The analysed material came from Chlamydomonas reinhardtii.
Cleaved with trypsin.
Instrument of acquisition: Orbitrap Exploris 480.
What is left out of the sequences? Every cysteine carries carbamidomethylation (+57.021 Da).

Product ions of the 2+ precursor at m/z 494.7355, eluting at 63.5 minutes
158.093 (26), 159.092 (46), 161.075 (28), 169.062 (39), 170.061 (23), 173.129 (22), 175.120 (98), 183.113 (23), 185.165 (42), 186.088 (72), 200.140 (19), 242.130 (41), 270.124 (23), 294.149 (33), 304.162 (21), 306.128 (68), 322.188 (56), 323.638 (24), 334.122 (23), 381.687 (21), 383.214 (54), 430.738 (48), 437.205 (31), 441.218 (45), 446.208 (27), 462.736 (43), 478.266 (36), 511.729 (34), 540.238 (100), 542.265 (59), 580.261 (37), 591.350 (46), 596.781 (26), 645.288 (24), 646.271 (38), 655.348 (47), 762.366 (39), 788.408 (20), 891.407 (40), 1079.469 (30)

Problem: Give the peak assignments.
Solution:
294.149 y2 +M(+15.99)K
441.218 y3 +F
542.265 y4 +T
655.348 y5 +I
334.122 b2 +M(+15.99)W
478.266 y4-CH4SO
591.350 y5-CH4SO
270.124 b2-CH4SO
306.128 a2
462.736 precursor-CH4SO(2+)
159.092 immonium W

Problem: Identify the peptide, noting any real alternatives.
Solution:
#1 M(+15.99)WITFM(+15.99)K (almost certain, 98%)

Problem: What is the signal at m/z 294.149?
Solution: You are looking at y2 at m/z 294.149, which corresponds to the last 2 residues (MK), charge 1+.

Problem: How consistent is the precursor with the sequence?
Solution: Since the calculated m/z is 494.7352, the error works out to +0.7 ppm.

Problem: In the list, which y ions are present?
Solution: y2, y3, y4 and y5.

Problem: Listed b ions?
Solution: b2.